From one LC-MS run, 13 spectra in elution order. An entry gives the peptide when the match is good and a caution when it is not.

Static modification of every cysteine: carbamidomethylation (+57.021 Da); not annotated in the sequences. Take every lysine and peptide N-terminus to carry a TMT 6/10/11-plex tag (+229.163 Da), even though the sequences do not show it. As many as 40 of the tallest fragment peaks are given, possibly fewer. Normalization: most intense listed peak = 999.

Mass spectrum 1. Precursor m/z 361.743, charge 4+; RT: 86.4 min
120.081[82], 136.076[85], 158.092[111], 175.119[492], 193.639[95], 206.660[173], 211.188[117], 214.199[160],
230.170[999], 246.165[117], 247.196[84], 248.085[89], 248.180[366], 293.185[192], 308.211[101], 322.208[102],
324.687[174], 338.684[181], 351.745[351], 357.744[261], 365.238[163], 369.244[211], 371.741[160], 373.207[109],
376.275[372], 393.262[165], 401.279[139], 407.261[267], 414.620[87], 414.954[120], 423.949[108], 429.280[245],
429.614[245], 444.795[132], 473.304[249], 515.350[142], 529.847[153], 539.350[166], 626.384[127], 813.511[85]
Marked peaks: whole tag at 230.17 | y1 at 175.12 | y4++ at 351.75 | b6++ at 407.26 | y7++ at 473.30 | b3-NH3 at 539.35 | b5++ at 371.74 | y8++ at 529.85 | y2-NH3 at 515.35 | y5++ at 401.28 | y6++ at 444.80 | b4-NH3 at 626.38 | y1-NH3 at 158.09 | b8+++ at 423.95 | b4++ at 322.21 | b1++ at 193.64 | b6 at 813.51
Best hit: RLGSVAVKR
How sure: almost certain
Calculated mass: 1442.9451 Da; Intensity explained: 50%; Bond coverage: 7 of 8; Taxon: Homo sapiens; Measured neutral mass: 1442.943 Da; Order not fixed by the main ion series: V7-K8

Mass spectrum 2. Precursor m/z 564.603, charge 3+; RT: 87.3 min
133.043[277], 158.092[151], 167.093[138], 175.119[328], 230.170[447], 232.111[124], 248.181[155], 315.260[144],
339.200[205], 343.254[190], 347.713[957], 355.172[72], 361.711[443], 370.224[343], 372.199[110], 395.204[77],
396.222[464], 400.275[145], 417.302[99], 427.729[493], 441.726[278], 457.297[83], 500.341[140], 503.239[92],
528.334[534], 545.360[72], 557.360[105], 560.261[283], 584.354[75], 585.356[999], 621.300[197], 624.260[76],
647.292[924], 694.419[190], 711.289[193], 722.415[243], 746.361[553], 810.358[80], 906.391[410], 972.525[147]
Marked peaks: b4 at 585.36 | y7-CH4SO at 647.29 | y8-CH4SO at 746.36 | b3 at 528.33 | whole tag at 230.17 | b5++ at 361.71 | y9-CH4SO at 906.39 | y1 at 175.12 | y6-CH4SO at 560.26 | b6++ at 441.73 | Imm-C(cam) at 133.04 | b5 at 722.42 | y7 at 711.29 | b1 at 343.25 | a5 at 694.42 | y1-NH3 at 158.09 | b2 at 400.28 | a1 at 315.26 | a3 at 500.34 | a4 at 557.36 | y5-CH4SO at 503.24 | y8 at 810.36 | y6 at 624.26
Best hit: IGQGHCVSGM[Oxidation]GMGR
How sure: about even
Not ruled out: IGQGHCVSGMGM[Oxidation]GR, about even
Taxon: Homo sapiens; Measured neutral mass: 1690.787 Da

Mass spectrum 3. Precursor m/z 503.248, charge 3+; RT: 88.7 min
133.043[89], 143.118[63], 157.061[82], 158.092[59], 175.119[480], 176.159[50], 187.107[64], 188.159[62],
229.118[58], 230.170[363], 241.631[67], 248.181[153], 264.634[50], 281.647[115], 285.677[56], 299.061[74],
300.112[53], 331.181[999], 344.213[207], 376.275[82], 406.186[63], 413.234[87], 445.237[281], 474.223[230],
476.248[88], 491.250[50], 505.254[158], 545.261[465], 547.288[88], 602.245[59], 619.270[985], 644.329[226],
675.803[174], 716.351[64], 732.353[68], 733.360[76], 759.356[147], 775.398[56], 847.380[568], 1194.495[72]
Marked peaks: y5++ at 331.18 | b3 at 619.27 | b5 at 847.38 | y1 at 175.12 | y4-NH3 at 545.26 | whole tag at 230.17 | y7++ at 445.24 | y3-NH3 at 474.22 | y5-NH3 at 644.33 | b1 at 344.21 | y6-NH3 at 759.36 | y4++ at 281.65 | Imm-C(cam) at 133.04 | a2 at 476.25 | b4 at 732.35 | b3-NH3 at 602.25 | y1-NH3 at 158.09 | int(DL) at 229.12 | y3 at 491.25
Best hit: NCDLDVACRR
How sure: almost certain
Calculated mass: 1506.7234 Da; Intensity explained: 77%; Bond coverage: 7 of 9; Taxon: Homo sapiens; Measured neutral mass: 1506.722 Da; Order not fixed by the main ion series: C2-D3, C8-R9

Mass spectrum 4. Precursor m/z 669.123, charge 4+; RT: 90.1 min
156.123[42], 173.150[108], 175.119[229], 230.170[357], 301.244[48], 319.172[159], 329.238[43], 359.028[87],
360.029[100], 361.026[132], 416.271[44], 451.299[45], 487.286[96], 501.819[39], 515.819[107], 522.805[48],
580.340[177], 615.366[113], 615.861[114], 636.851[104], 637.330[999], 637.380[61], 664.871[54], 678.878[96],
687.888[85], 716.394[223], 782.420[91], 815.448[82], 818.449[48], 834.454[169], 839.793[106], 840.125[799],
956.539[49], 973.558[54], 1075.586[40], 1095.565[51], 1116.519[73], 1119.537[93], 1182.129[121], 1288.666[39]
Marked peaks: whole tag at 230.17 | y1 at 175.12 | b10++ at 716.39 | b6++ at 580.34 | y3 at 319.17 | b7++ at 615.86 | int(KQE) at 615.37 | b5++ at 515.82 | y7++ at 487.29 | y12++ at 678.88 | y19+++ at 782.42 | b9++ at 687.89 | b12++ at 815.45 | y7 at 973.56 | prec-NH3++++ at 664.87 | y7-NH3 at 956.54 | y8++ at 522.81 | a1 at 301.24 | b4++ at 451.30 | b2 at 416.27 | b1 at 329.24
Best hit: VSKQEEASGGPTAPKAESGR
How sure: almost certain
Calculated mass: 2672.4702 Da; Intensity explained: 42%; Bond coverage: 13 of 19; Taxon: Homo sapiens; Measured neutral mass: 2672.463 Da; Order not fixed by the main ion series: K3-Q4, P11-T12, P14-E17, S18-G19

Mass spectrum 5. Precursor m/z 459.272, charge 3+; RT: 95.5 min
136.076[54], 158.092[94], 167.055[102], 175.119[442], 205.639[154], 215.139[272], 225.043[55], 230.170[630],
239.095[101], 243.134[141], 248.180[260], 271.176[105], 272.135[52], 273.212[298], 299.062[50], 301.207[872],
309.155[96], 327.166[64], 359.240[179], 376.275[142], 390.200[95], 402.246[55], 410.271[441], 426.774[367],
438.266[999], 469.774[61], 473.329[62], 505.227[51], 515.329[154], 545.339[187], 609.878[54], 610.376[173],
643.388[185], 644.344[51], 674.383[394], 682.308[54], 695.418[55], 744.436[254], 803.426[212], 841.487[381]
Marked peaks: b2 at 438.27 | b1 at 301.21 | whole tag at 230.17 | y1 at 175.12 | a2 at 410.27 | y7 at 841.49 | a1 at 273.21 | y6 at 744.44 | y5 at 643.39 | y4 at 515.33 | int(PTQ-H2O) at 309.16 | y1-NH3 at 158.09 | int(PTQ) at 327.17 | y8++ at 469.77 | y3 at 402.25 | y2-NH3 at 272.14
Best hit: AHPPTQILNR
How sure: almost certain
Calculated mass: 1374.7935 Da; Intensity explained: 60%; Bond coverage: 8 of 9; Taxon: Homo sapiens; Measured neutral mass: 1374.794 Da; Order not fixed by the main ion series: L8-N9

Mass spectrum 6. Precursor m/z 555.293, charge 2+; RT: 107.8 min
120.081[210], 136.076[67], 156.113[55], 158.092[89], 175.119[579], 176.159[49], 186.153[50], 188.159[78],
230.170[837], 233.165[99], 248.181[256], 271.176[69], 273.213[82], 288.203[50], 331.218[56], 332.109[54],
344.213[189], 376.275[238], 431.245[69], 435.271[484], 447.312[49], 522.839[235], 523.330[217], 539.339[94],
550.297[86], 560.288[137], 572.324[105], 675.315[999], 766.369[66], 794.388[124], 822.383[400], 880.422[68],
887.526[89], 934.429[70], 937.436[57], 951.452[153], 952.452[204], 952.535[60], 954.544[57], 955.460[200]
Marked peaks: b4 at 675.32 | whole tag at 230.17 | y1 at 175.12 | y3 at 435.27 | b5 at 822.38 | Imm-F at 120.08 | b1 at 344.21 | b3 at 560.29 | a5 at 794.39 | y1-NH3 at 158.09 | y4 at 550.30 | y2-NH3 at 271.18 | b2 at 431.25 | y6 at 766.37 | int(SED) at 332.11 | y2 at 288.20
Best hit: NSEDFIR
How sure: almost certain
Calculated mass: 1108.5716 Da; Intensity explained: 62%; Bond coverage: 6 of 6; Taxon: Homo sapiens; Measured neutral mass: 1108.571 Da; Order not fixed by the main ion series: none

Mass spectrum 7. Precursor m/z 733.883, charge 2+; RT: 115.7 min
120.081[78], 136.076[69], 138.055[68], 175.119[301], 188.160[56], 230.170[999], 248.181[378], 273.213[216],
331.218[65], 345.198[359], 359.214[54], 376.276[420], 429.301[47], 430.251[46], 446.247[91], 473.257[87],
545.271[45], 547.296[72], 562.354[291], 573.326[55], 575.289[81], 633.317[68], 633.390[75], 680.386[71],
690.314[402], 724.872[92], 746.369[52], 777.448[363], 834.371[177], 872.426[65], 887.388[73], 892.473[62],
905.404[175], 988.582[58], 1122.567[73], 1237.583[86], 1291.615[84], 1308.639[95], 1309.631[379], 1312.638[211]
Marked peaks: whole tag at 230.17 | y1 at 376.28 | b4 at 690.31 | y5 at 777.45 | b1 at 345.20 | y2 at 562.35 | b6 at 834.37 | b7 at 905.40 | prec-H2O++ at 724.87 | b2 at 446.25 | b3 at 575.29 | y3 at 633.39 | b7-H2O at 887.39 | y8 at 1122.57 | a3 at 547.30 | y6 at 892.47
Best hit: DTEDGSAWK
How sure: almost certain
Calculated mass: 1465.7455 Da; Intensity explained: 58%; Bond coverage: 7 of 8; Taxon: Homo sapiens; Measured neutral mass: 1465.751 Da; Order not fixed by the main ion series: G5-S6

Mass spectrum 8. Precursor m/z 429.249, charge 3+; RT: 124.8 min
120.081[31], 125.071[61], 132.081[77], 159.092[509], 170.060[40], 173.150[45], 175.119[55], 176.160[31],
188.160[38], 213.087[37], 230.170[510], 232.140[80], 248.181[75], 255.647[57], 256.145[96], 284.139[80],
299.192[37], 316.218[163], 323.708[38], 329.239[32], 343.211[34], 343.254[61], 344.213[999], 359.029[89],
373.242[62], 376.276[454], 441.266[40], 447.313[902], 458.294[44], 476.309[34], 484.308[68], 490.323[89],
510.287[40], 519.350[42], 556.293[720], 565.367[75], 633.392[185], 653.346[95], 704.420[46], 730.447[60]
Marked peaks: b1 at 344.21 | y2 at 447.31 | b3 at 556.29 | whole tag at 230.17 | Imm-W at 159.09 | y1 at 376.28 | y3 at 633.39 | a1 at 316.22 | int(PW-CO) at 256.15 | b4 at 653.35 | int(PW) at 284.14 | y4 at 730.45 | b2 at 441.27 | int(PD) at 213.09
Best hit: NPDPWAK
How sure: almost certain
Calculated mass: 1284.7232 Da; Intensity explained: 78%; Bond coverage: 6 of 6; Taxon: Homo sapiens; Measured neutral mass: 1284.725 Da; Order not fixed by the main ion series: none

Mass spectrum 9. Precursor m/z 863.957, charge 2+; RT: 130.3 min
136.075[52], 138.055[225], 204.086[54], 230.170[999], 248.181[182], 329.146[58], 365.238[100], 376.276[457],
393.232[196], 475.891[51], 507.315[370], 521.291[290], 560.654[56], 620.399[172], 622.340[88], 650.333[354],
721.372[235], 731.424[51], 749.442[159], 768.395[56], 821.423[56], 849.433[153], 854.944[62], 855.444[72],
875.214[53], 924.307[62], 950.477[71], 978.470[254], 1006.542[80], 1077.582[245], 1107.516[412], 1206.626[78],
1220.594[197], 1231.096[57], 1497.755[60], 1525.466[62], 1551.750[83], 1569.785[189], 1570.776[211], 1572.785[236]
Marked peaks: whole tag at 230.17 | y1 at 376.28 | b7 at 1107.52 | y2 at 507.32 | b3 at 650.33 | b2 at 521.29 | b6 at 978.47 | y7 at 1077.58 | b4 at 721.37 | b8 at 1220.59 | b1 at 393.23 | y3 at 620.40 | y4 at 749.44 | b5 at 849.43 | a1 at 365.24 | a3 at 622.34 | y6 at 1006.54 | y8 at 1206.63 | prec-NH3++ at 855.44 | a6 at 950.48 | prec-H2O++ at 854.94 | int(QEA) at 329.15 | Imm-Y at 136.08 | y4-H2O at 731.42
Best hit: YQEAQEEIMK
How sure: almost certain
Calculated mass: 1725.9013 Da; Intensity explained: 75%; Bond coverage: 9 of 9; Taxon: Homo sapiens; Measured neutral mass: 1725.899 Da; Order not fixed by the main ion series: none

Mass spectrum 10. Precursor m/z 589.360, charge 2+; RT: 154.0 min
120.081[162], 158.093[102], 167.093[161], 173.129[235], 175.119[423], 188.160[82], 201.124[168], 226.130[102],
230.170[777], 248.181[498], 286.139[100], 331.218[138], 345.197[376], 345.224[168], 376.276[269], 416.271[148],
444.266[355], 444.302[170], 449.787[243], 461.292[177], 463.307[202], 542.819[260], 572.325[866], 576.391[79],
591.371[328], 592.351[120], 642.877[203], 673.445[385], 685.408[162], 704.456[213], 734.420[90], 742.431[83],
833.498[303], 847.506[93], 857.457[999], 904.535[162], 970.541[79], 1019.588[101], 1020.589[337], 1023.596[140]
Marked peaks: whole tag at 230.17 | y1 at 175.12 | b3 at 591.37 | b5 at 833.50 | b4 at 704.46 | b2 at 444.30 | y3 at 345.22 | Imm-F at 120.08 | b6 at 904.54 | b1 at 331.22 | y1-NH3 at 158.09 | y7 at 847.51 | y6 at 734.42
Best hit: TLFLEAVR
How sure: almost certain
Calculated mass: 1176.7069 Da; Intensity explained: 31%; Bond coverage: 7 of 7; Taxon: Homo sapiens; Measured neutral mass: 1176.705 Da; Order not fixed by the main ion series: none

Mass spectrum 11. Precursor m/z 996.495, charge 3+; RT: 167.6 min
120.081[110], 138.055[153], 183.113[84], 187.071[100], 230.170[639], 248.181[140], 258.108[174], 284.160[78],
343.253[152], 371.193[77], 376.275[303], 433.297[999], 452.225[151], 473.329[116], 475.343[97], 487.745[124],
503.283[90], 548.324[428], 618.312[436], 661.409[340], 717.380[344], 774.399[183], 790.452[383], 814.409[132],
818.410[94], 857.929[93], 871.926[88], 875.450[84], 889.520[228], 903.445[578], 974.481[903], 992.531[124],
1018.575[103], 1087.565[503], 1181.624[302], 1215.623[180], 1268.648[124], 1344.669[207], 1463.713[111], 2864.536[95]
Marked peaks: y2 at 433.30 | b7 at 974.48 | whole tag at 230.17 | b6 at 903.45 | b8 at 1087.57 | b3 at 618.31 | y3 at 548.32 | y5 at 790.45 | b4 at 717.38 | y4 at 661.41 | y1 at 376.28 | y8 at 1181.62 | y6 at 889.52 | b10 at 1344.67 | b5 at 774.40 | b9 at 1215.62 | int(QE) at 258.11 | b1 at 343.25 | y9 at 1268.65 | int(GE) at 187.07 | b2 at 503.28 | a6 at 875.45 | int(IQE) at 371.19
Best hit: LCDVGEAIQEVM[Oxidation]ESYEVEIDGK
How sure: almost certain
Calculated mass: 2986.4557 Da; Intensity explained: 80%; Bond coverage: 18 of 21; Taxon: Homo sapiens; Measured neutral mass: 2986.463 Da; Order not fixed by the main ion series: V11-E13, Y15-E16

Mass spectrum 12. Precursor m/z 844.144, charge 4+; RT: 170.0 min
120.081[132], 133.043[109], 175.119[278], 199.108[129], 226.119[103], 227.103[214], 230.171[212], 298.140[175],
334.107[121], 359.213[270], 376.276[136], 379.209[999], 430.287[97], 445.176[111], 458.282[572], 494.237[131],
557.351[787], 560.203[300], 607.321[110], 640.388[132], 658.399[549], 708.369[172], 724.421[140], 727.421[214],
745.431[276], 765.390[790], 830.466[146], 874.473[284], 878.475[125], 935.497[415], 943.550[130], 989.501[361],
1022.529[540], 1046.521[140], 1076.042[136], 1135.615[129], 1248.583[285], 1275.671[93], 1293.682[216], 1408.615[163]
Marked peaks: y3 at 379.21 | y7 at 765.39 | b3 at 557.35 | b2 at 458.28 | b4 at 658.40 | y10 at 1022.53 | y9 at 935.50 | b7 at 989.50 | int(PEAM[Oxidation]D) at 560.20 | b10 at 1248.58 | b6 at 874.47 | y1 at 175.12 | b5 at 745.43 | b1 at 359.21 | y13 at 1293.68 | int(PE) at 227.10 | b5-H2O at 727.42 | whole tag at 230.17 | int(PEA) at 298.14 | y6 at 708.37 | b11 at 1408.62 | b8 at 1046.52 | b4-H2O at 640.39 | Imm-F at 120.08 | y4 at 494.24 | int(PE-CO) at 199.11 | y11 at 1135.62 | y8 at 878.48 | int(AM[Oxidation]D) at 334.11 | int(PEAM[Oxidation]) at 445.18 | y5 at 607.32 | Imm-C(cam) at 133.04 | a2 at 430.29 | y13-H2O at 1275.67
Best hit: EVVTSEDGSDCPEAM[Oxidation]DLGTLSGIGTLDGFR
How sure: almost certain
Calculated mass: 3372.5540 Da; Intensity explained: 92%; Bond coverage: 21 of 29; Taxon: Homo sapiens; Measured neutral mass: 3372.547 Da; Order not fixed by the main ion series: S9-D10, P12-L17, G18-T19, G28-F29

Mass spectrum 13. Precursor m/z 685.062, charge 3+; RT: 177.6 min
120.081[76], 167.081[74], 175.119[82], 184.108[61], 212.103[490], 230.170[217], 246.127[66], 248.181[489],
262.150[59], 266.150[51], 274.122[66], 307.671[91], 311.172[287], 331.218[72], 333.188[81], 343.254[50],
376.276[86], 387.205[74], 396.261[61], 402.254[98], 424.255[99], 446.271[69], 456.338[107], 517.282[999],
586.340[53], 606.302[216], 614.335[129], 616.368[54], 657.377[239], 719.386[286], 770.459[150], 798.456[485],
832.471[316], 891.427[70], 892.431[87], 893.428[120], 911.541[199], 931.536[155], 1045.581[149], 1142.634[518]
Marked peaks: b3 at 517.28 | y10 at 1142.63 | int(PN) at 212.10 | b6 at 798.46 | y7 at 832.47 | int(PNV) at 311.17 | y6 at 719.39 | whole tag at 230.17 | y5 at 606.30 | b7 at 911.54 | y8 at 931.54 | a6 at 770.46 | y9 at 1045.58 | b4 at 614.34 | int(LPNV) at 424.26 | b2 at 402.25 | y1 at 175.12 | y3 at 333.19 | int(LIC) at 387.21 | b1 at 331.22 | y4 at 446.27 | int(IC-CO) at 246.13 | int(IC) at 274.12 | int(PN-CO) at 184.11 | y2 at 262.15 | a4 at 586.34
Best hit: TADPAILPNVLICLASR
How sure: almost certain
Calculated mass: 2052.1604 Da; Intensity explained: 77%; Bond coverage: 15 of 16; Taxon: Homo sapiens; Measured neutral mass: 2052.164 Da; Order not fixed by the main ion series: A5-I6

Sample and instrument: organism=Homo sapiens. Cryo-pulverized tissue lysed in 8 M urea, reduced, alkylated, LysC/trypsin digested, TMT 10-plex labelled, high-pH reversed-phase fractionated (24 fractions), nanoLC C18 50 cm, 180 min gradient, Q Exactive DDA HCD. The sample: material: lung tissue; clinical group: never-smoker lung adenocarcinoma without EGFR or ALK alteration; extract: tryptic peptides, high-pH reversed-phase fraction, global proteome; fraction: 20. Peptides were produced with trypsin as the protease. Fragment spectra were generated by HCD and measured on Q Exactive.